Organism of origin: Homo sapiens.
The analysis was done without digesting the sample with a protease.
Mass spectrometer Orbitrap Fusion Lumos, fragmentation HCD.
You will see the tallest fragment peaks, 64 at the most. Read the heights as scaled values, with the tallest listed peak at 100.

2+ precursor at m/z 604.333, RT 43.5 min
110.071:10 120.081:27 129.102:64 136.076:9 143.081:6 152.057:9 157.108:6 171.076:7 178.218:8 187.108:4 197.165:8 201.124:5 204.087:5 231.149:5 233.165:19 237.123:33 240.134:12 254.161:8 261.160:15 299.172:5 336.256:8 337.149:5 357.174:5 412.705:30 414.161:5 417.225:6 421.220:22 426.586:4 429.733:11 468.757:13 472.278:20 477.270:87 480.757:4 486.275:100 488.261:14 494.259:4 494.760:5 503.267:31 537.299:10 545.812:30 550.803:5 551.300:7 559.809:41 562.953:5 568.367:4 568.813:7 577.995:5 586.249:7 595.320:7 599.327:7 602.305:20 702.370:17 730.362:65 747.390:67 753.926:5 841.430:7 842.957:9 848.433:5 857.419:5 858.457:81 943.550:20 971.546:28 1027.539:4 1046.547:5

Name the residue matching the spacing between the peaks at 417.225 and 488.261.
Spacing 71.036 -> alanine (A), residue mass 71.037.

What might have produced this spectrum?
1) RPYANQKLFA, 99%

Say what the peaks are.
{"120.081": "Imm-F", "136.076": "Imm-Y", "233.165": "internal-LF-CO", "237.123": "y2", "254.161": "b2", "261.160": "internal-LF", "357.174": "b6-NH3 2+", "417.225": "b3", "421.220": "b7-NH3 2+", "429.733": "b7 2+", "477.270": "b8-H2O 2+", "486.275": "b8 2+", "488.261": "b4", "550.803": "b9-H2O 2+", "551.300": "b9-NH3 2+", "559.809": "b9 2+", "602.305": "b5", "702.370": "a6", "730.362": "b6", "841.430": "b7-NH3", "858.457": "b7", "943.550": "a8", "971.546": "b8"}

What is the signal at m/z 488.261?
That peak, m/z 488.261, is b4: the first 4 residues (RPYA), charge 1+.

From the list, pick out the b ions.
b2, b3, b4, b5, b6, b7, b8 and b9.